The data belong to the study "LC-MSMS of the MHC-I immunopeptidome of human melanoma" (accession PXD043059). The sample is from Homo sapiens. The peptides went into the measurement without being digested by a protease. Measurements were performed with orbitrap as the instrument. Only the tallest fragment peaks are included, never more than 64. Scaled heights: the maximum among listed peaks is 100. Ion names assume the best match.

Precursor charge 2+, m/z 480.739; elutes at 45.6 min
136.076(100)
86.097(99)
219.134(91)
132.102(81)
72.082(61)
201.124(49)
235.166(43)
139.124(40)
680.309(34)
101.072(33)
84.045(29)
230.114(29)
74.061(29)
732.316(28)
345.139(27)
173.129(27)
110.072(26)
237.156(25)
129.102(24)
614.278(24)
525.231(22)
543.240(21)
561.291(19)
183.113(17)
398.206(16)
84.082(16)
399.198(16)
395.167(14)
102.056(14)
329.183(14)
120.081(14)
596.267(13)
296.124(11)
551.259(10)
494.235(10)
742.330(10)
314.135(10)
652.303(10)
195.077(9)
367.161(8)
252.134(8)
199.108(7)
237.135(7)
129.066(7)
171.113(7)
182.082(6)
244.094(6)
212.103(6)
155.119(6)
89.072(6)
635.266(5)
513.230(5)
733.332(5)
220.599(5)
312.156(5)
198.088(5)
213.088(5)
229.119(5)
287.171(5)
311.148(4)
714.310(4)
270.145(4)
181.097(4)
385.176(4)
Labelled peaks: {"132.10": "y1 +L", "219.13": "y2 +S", "230.11": "b2 +TQ", "345.14": "b3 +D", "543.24": "b5 +PT", "614.28": "b6 +A", "742.33": "b7 +Q", "201.12": "y2-H2O", "329.18": "y3-H2O", "212.10": "b2-H2O", "213.09": "b2-NH3", "525.23": "b5-H2O", "596.27": "b6-H2O", "74.06": "a1", "252.13": "PTA-H2O internal", "270.15": "PTA internal", "296.12": "DPT-H2O internal", "314.14": "DPT internal", "398.21": "PTAQ internal", "84.05": "immonium Q-NH3", "86.10": "immonium L/I", "101.07": "immonium Q"}
Candidate: TQDPTAQSL [0.99]
Modifications: none
Molecular formula: C39H65N11O17
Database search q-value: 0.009
From protein: von Willebrand factor A domain-containing protein 8 (VWA8, A3KMH1)
Residues: 645-653
Neutral mass: 959.463 Da